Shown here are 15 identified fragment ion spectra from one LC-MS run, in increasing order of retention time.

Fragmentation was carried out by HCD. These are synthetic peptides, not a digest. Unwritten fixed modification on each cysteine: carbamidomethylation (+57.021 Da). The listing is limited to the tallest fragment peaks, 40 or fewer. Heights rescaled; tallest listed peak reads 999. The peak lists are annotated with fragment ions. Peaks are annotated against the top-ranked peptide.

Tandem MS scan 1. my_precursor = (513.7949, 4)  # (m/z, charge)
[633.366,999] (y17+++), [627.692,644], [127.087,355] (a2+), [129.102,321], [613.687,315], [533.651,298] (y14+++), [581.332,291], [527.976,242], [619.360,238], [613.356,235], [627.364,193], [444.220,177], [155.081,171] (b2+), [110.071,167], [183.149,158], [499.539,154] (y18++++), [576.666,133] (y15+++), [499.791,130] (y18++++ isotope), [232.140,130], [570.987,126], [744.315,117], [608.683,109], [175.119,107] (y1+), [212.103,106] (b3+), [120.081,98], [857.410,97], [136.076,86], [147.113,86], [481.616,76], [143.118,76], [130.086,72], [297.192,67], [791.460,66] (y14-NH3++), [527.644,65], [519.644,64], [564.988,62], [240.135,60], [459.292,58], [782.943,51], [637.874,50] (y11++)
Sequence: GPGLEPARGTLQPRPRPPR (highly likely)
Chemical formula: C89H150N32O24 | Intensity explained: 36%

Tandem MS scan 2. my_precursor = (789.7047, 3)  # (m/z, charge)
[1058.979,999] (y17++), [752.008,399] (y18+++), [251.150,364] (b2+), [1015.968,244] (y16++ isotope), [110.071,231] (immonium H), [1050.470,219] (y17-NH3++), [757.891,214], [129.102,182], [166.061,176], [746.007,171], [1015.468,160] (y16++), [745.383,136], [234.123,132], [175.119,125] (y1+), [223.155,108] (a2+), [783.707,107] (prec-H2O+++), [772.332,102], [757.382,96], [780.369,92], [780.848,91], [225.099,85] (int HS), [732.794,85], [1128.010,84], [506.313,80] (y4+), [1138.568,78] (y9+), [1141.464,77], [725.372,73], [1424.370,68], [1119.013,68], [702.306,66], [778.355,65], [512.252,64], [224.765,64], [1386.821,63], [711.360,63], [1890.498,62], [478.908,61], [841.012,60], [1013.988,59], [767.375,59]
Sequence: IHSGERPYECSECQKAFIR (highly likely)
Chemical formula: C100H155N31O32S2 | Intensity explained: 56%

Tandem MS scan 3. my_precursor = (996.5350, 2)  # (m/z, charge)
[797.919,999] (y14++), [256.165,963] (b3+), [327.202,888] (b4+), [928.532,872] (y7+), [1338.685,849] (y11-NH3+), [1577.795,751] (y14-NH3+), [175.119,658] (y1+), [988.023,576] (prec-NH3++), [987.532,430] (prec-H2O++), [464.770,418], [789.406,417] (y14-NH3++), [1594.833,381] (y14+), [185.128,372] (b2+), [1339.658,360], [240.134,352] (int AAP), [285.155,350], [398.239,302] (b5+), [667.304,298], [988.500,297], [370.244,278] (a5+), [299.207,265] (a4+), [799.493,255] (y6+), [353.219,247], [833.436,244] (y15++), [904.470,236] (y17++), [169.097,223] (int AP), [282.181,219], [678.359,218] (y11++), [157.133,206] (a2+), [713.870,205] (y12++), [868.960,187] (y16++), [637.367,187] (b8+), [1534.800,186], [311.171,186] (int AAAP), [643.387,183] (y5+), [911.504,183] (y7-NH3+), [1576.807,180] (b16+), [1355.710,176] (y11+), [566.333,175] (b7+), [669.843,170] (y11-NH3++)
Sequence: ALAAAPAAPSQDERVQQLR (almost certain)
Chemical formula: C84H142N28O28 | Intensity explained: 84%

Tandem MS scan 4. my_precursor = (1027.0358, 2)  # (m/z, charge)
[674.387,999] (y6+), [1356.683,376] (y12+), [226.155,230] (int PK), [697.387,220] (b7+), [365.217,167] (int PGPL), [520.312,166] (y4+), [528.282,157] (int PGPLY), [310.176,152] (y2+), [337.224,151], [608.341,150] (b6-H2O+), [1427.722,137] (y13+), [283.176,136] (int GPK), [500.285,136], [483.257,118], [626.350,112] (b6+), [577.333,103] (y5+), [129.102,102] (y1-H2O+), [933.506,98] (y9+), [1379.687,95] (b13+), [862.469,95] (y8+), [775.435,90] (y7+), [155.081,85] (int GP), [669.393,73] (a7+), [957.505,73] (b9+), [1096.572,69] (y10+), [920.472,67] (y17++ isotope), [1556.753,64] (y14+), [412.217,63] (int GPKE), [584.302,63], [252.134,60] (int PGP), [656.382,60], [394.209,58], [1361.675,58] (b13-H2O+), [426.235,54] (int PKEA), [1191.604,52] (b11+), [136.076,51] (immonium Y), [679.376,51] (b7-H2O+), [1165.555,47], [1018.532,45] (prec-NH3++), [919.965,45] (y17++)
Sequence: LTGPKEAPYYASTPGPLYK (almost certain)
Chemical formula: C97H145N21O28 | Intensity explained: 88%

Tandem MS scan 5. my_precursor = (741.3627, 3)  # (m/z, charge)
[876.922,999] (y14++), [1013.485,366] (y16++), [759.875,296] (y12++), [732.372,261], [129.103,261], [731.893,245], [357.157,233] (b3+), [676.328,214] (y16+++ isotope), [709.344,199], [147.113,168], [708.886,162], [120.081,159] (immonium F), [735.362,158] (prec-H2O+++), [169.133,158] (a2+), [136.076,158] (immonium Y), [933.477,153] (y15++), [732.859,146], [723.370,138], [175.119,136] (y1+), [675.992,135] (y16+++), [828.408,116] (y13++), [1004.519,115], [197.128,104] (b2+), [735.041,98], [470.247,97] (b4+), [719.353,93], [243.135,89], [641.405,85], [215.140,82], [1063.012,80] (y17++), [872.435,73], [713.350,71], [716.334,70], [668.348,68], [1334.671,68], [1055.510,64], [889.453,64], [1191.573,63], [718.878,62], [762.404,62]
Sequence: PVCLPHPEHYFLPGSRCR (highly likely)
Chemical formula: C99H148N30O25S2 | Intensity explained: 56%

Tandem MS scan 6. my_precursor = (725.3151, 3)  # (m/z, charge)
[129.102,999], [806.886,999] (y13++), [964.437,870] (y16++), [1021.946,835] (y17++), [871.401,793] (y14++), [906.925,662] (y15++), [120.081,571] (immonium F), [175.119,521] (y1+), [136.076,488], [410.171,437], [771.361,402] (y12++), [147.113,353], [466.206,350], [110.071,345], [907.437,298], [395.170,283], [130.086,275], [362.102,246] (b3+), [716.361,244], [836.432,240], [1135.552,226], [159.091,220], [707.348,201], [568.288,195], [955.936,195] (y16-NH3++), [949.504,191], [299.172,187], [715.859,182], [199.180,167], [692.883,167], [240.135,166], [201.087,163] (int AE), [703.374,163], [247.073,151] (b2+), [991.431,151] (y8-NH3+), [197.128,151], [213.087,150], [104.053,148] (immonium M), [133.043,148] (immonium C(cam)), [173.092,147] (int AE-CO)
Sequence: MDDAEACFILSSRCEVDR (highly likely)
Chemical formula: C87H140N26O33S3 | Intensity explained: 51%

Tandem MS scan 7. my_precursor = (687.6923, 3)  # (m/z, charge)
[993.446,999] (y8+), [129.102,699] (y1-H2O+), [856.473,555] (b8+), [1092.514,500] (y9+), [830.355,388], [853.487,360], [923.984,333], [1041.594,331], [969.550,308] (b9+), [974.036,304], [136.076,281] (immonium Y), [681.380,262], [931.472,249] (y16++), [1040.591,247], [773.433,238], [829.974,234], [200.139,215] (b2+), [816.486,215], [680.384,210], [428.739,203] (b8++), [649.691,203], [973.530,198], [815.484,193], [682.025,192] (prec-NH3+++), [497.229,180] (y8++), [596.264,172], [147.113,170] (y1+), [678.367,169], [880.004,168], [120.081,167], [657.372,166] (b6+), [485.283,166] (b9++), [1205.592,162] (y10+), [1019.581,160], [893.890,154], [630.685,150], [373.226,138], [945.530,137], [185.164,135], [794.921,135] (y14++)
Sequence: AKCLALAQIVYSECGLHK (highly likely)
Chemical formula: C90H149N25O26S2 | Intensity explained: 50%

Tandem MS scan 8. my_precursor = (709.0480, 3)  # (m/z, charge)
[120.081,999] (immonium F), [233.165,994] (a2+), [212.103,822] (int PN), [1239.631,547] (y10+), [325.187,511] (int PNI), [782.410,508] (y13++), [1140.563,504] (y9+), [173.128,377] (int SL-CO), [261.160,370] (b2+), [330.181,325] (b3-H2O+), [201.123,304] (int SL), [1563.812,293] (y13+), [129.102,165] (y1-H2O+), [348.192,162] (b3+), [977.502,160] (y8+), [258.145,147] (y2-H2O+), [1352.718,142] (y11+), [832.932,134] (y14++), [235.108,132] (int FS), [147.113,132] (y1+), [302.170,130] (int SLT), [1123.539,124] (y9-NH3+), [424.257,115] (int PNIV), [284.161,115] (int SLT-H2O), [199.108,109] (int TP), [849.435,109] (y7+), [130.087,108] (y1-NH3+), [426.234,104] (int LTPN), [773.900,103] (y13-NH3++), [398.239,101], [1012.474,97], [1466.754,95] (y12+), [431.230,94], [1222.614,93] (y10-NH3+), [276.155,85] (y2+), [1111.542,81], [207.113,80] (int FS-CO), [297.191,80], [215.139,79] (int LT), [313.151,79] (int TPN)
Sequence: IFSLTPNIVYQRTSTQEK (almost certain)
Chemical formula: C95H153N25O30 | Intensity explained: 95%

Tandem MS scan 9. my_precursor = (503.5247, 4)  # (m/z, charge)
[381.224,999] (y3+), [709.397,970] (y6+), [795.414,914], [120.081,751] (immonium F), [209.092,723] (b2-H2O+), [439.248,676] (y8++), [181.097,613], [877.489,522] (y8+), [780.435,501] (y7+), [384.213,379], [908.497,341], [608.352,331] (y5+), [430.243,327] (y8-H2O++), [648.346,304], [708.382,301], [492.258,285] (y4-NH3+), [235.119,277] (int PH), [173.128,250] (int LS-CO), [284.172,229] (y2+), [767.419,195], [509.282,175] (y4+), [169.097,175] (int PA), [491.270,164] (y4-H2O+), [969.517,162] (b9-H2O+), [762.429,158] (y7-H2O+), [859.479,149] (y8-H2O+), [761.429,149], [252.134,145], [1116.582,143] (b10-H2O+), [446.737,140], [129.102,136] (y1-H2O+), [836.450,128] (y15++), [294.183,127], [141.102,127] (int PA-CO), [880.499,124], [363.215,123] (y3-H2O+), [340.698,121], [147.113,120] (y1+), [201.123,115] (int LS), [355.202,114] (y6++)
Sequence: EPLSSLRGFFPATVQPHK (almost certain)
Chemical formula: C93H143N25O25 | Intensity explained: 70%

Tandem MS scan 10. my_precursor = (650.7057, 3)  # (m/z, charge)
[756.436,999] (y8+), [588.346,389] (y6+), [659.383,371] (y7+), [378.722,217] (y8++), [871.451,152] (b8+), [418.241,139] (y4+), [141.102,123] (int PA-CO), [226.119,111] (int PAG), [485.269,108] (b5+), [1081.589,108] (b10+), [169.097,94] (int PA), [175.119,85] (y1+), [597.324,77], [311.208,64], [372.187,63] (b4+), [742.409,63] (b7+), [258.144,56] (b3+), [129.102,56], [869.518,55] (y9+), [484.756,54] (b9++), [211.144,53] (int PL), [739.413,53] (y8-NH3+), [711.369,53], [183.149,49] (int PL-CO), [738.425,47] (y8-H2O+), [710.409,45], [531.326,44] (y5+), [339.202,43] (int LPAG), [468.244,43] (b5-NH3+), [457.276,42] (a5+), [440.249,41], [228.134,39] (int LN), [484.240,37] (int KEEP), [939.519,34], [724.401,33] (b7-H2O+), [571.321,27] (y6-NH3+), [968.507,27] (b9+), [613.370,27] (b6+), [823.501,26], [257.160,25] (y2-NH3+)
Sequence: SGLNLKEEPLLPAGLGSVR (almost certain)
Chemical formula: C86H148N24O27 | Intensity explained: 91%

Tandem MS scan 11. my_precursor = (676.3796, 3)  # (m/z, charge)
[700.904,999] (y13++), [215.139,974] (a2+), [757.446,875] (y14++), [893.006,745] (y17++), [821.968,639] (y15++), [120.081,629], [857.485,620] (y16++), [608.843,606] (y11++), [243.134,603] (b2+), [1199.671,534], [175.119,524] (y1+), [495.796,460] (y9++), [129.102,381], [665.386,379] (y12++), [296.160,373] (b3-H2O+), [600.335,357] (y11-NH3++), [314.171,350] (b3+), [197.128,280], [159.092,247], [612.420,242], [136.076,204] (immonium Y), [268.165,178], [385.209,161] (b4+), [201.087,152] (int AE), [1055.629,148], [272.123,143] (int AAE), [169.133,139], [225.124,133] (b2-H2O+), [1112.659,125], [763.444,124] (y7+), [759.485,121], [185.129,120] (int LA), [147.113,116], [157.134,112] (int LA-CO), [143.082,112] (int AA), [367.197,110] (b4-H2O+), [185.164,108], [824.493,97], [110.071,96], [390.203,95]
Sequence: ELAAELALPEARAYVAALR (almost certain)
Chemical formula: C91H151N25O27 | Intensity explained: 74%
Likely co-fragmented peptide: LEFALGPVSGPQAFPKLVR (3+, m/z 676.05): b3+ 390.203, y5+ 612.420, y6+ 759.485, y9+ 1055.629, y10+ 1112.659

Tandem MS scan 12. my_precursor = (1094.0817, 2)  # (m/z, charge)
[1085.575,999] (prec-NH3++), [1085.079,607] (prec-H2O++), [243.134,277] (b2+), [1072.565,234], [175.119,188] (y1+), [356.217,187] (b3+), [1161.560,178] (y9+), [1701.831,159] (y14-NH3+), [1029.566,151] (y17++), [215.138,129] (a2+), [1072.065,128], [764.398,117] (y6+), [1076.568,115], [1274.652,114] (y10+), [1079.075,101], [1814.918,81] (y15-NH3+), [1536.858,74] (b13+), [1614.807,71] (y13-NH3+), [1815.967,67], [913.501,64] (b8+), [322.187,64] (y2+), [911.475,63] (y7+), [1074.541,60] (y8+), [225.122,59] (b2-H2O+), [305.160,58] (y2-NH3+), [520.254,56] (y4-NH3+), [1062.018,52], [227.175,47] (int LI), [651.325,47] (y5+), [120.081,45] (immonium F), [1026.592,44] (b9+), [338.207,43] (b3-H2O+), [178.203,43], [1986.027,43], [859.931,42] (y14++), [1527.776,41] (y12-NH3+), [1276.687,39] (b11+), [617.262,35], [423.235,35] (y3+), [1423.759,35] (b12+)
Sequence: ELILSSNRISYFLNNTFR (almost certain)
Chemical formula: C99H155N27O29 | Intensity explained: 84%

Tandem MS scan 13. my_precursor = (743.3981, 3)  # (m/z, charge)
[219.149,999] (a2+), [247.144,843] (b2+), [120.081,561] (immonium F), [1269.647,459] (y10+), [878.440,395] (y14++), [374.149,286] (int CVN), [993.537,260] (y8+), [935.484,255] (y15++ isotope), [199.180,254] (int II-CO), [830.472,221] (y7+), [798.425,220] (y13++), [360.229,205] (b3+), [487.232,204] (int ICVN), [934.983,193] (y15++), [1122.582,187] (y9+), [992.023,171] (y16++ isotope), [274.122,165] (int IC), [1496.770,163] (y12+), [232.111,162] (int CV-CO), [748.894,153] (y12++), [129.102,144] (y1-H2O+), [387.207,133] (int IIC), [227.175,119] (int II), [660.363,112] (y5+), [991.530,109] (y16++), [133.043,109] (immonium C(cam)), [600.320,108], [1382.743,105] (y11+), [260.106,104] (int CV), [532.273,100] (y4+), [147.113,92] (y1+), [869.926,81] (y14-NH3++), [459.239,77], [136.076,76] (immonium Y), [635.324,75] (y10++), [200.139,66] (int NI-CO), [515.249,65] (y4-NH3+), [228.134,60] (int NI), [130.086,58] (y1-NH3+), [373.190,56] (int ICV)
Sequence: FVIICVNIFEYGLKQQEK (almost certain)
Chemical formula: C104H162N24O28S | Intensity explained: 98%

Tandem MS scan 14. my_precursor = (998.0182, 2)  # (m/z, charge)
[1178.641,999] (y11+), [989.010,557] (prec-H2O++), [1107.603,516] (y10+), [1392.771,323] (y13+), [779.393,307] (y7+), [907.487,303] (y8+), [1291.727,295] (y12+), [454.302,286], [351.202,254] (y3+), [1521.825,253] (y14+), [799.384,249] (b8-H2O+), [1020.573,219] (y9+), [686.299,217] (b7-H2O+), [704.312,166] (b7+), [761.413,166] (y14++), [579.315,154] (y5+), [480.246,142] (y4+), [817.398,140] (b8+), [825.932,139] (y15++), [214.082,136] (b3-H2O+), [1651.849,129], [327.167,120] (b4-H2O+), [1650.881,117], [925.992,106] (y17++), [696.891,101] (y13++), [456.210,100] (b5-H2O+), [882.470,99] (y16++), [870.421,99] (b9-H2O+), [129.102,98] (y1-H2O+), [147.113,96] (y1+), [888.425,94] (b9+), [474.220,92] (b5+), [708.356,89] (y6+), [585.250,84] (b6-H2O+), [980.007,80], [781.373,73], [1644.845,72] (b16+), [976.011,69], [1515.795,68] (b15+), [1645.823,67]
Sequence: GSSLEETIASLKAEVEGFK (almost certain)
Chemical formula: C87H143N21O32 | Intensity explained: 89%

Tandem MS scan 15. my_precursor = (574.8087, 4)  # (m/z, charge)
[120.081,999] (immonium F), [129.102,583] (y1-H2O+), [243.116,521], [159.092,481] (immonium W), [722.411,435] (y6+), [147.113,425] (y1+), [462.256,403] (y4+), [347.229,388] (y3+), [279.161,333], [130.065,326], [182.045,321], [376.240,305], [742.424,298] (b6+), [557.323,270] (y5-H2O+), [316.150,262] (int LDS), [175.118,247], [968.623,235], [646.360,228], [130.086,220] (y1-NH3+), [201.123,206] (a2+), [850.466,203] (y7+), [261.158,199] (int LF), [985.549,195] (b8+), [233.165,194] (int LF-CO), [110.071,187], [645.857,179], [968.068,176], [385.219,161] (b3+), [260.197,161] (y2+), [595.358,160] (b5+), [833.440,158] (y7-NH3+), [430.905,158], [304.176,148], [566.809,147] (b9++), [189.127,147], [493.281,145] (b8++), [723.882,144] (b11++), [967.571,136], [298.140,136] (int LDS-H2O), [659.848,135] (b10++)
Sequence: IDRPLFKDFWQQFLDSLK (almost certain)
Chemical formula: C110H162N26O28 | Intensity explained: 66%